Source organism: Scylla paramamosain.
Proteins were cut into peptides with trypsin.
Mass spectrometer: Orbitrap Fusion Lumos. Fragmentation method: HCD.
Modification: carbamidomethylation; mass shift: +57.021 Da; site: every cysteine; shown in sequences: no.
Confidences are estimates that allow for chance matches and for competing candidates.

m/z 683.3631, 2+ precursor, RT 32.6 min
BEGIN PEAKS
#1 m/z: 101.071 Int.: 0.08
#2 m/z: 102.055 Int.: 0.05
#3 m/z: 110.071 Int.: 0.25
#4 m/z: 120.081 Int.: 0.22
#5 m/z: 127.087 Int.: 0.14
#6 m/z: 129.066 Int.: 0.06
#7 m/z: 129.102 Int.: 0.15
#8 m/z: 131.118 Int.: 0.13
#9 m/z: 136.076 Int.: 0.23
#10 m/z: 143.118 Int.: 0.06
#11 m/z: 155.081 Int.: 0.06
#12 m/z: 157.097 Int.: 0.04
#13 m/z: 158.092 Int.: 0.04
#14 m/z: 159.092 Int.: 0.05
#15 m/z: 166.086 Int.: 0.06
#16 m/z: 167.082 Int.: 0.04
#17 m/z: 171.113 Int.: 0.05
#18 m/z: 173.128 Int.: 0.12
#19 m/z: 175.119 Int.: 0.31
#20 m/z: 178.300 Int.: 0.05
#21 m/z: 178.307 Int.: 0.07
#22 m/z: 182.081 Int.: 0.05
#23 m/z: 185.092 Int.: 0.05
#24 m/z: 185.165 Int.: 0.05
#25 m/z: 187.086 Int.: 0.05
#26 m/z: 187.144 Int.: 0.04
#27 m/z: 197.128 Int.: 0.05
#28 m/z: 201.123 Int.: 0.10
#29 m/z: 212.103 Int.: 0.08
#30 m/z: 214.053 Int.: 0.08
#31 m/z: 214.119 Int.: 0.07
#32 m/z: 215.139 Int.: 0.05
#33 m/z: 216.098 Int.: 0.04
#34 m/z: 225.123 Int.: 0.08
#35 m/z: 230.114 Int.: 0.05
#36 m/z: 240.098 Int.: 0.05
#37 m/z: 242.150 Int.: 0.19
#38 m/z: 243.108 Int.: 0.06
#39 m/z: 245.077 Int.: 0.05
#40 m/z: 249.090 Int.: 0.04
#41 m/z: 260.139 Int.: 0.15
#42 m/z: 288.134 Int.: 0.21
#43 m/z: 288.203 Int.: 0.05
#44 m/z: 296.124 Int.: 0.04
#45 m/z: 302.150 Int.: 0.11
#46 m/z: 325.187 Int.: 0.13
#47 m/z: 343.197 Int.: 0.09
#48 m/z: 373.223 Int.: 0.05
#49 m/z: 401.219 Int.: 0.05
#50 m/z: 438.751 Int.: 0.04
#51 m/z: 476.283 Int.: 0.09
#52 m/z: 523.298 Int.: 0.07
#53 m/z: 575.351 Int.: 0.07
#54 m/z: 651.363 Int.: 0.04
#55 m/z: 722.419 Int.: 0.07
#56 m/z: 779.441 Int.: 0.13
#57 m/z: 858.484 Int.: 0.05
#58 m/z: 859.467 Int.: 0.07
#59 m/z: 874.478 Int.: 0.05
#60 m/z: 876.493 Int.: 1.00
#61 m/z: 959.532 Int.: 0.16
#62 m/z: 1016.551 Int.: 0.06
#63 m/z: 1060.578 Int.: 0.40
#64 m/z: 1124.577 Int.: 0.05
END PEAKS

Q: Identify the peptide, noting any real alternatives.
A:
1. IQTM[Oxidation]PGFVSTLR, probability 0.99

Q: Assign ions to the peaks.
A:
175.119	y1
288.203	y2
476.283	y4
575.351	y5
722.419	y6
779.441	y7
876.493	y8
438.751	y8(2+)
1124.577	y10
242.150	b2
343.197	b3
158.092	y1-NH3
858.484	y8-H2O
859.467	y8-NH3
959.532	y9-CH4SO
1060.578	y10-CH4SO
225.123	b2-NH3
325.187	b3-H2O
651.363	parent-CH4SO(2+)
127.087	int. PG-CO
155.081	int. PG
187.144	int. TL-CO
197.128	int. TL-H2O
212.103	int. QT-H2O
215.139	int. TL
230.114	int. QT
249.090	int. TM[Oxidation]
302.150	int. PGF
401.219	int. PGFV
101.071	immonium Q
120.081	immonium F

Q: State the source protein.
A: Phosphate carrier protein, mitochondrial (O3P69_008000, A0AAW0T008), residues 178 to 189.

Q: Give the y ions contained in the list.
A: y1, y2, y4, y5, y6, y7, y8 and y10.

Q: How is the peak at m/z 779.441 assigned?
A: mz=779.441; ion=y7; description=the last 7 residues (GFVSTLR), charge 1+

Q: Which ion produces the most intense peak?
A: m/z 876.493 corresponds to y8, i.e. the last 8 residues (PGFVSTLR), charge 1+.